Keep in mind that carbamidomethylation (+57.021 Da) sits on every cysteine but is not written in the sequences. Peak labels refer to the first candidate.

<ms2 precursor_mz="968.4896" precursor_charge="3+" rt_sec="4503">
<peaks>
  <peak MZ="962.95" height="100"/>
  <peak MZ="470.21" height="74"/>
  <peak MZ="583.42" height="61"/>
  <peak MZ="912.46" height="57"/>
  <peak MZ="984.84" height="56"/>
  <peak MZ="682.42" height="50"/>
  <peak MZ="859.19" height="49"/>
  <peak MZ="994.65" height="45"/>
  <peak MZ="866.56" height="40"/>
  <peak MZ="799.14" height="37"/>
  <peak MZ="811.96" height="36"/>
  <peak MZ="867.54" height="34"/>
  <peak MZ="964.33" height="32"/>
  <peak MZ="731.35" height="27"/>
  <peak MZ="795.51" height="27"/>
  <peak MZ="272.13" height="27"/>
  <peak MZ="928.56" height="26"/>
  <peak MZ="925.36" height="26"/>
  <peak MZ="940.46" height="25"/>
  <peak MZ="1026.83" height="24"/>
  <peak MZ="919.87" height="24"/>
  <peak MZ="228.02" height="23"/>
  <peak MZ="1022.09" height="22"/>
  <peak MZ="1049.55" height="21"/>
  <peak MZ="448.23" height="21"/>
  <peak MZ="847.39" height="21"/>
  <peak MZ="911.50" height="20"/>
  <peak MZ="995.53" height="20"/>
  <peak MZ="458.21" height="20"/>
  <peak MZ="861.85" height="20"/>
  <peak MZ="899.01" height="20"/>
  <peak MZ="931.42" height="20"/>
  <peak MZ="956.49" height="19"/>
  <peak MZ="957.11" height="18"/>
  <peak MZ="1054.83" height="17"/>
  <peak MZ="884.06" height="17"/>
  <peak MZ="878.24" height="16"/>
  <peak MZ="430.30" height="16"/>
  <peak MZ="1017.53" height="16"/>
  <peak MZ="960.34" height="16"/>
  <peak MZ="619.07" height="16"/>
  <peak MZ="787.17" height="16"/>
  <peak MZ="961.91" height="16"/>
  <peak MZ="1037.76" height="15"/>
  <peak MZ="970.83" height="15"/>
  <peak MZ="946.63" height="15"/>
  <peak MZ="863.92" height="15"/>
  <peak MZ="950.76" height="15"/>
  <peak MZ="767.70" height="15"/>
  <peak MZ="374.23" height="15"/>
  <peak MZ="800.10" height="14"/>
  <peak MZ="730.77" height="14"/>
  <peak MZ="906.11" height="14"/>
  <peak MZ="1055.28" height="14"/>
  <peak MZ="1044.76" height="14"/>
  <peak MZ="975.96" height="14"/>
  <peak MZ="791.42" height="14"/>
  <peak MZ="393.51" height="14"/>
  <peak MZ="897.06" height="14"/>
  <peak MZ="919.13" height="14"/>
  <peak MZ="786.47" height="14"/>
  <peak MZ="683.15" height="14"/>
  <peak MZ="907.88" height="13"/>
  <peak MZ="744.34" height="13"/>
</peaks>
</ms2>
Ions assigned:
* 470.21 = y4
* 583.42 = y5 +L
* 682.42 = y6 +V
* 795.51 = y7 +L
* 866.56 = y8 +A
* 994.65 = y9 +Q
* 730.77 = y13 2+
* 799.14 = y14 2+ +H
* 863.92 = y15 2+ +E
* 984.84 = y17 2+ +LE
* 859.19 = y22 3+
* 791.42 = b14 2+
* 899.01 = b16 2+ +QS
* 1055.28 = b19 2+ +LQA
* 458.21 = b5-H2O
* 448.23 = a5
* 272.13 = y2 or b3
* 1049.55 = b10 or y18 2+
* 995.53 = y9 iso1
Assignment: LGTGFSDEELEEHHQSLQALVLPTPR (near certain)
PTMs: none
Elemental formula: C127H199N35O43
Precursor mass error: +0.3 ppm
Matched intensity: 39%
Bonds covered: 13 of 25
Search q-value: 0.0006
From protein: DNA ligase 1 (Lig1, P37913)
Organism: Mus musculus
Residues the ladder does not order: L1-G4, F5-E9, L10-E11, Q15-S16, P23-R26

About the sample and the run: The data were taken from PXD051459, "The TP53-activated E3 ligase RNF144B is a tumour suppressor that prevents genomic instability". The biological material was derived from Mus musculus. The study asks which proteins the TP53 target E3 ubiquitin ligase RNF144B controls during suppression of transformation. Oncogene-expressing (E1A and HRas G12V) mouse embryonic fibroblasts carrying a control shRNA against Renilla luciferase or an shRNA against Rnf144b were compared by label-free steady-state proteomics in three biological replicates each. Sample details: material: oncogene-expressing (E1A, HRas G12V) mouse embryonic fibroblasts; genotype: Rnf144b knockdown (shRNA); medium: DMEM with 10% FBS. Protease for the digest: trypsin. Tandem mass spectra were obtained on Orbitrap Eclipse by means of HCD fragmentation. MS2 resolution: low (0.5 m/z tolerance).